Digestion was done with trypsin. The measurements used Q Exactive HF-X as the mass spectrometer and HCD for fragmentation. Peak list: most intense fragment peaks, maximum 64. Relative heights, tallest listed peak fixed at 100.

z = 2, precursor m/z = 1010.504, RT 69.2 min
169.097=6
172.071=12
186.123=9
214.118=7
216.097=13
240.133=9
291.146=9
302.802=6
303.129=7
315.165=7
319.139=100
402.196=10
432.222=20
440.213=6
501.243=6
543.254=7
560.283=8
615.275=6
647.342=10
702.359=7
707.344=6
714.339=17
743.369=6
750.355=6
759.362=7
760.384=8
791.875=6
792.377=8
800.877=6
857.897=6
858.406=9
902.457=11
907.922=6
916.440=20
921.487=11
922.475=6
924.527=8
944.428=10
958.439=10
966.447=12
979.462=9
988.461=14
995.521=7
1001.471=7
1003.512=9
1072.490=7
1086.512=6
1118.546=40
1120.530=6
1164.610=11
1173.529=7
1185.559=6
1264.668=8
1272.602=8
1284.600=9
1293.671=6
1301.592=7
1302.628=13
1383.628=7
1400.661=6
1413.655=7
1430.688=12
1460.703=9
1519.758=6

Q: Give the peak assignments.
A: y9 at 902.457, y14 at 1460.703, b2 +NG at 172.071, b3 +F at 319.139, b4 +I at 432.222, b5 +Q at 560.283, b9 at 1003.512, b10 +D at 1118.546, b12 +PS at 1302.628, b13 +Q at 1430.688, b14++ +S at 759.362, b17++ +TNV at 916.440, b5-NH3 at 543.254, b7-NH3 at 743.369, b13-NH3 at 1413.655, b14-H2O++ at 750.355, b15-H2O++ at 800.877, b16-H2O++ at 857.897, b17-NH3++ at 907.922, a3 at 291.146, internal NV-CO at 186.123, internal NV at 214.118, internal QS at 216.097, internal SQS at 303.129, internal TNV at 315.165, internal STNV at 402.196, internal PSQSTN at 615.275, b16-H2O++ isotope at 858.406

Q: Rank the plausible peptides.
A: NGFIQSLKDDPSQSTNVLG, probability 0.99

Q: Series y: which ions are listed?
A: y9 and y14.

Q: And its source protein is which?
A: Immunoglobulin G-binding protein A (spa, P38507, Staphylococcus aureus), residues 123 to 141.

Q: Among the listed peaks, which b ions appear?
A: b2, b3, b4, b5, b9, b10, b12, b13, b14 and b17.

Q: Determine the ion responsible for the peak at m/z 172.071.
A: m/z 172.071 corresponds to b2, i.e. the first 2 residues (NG), charge 1+.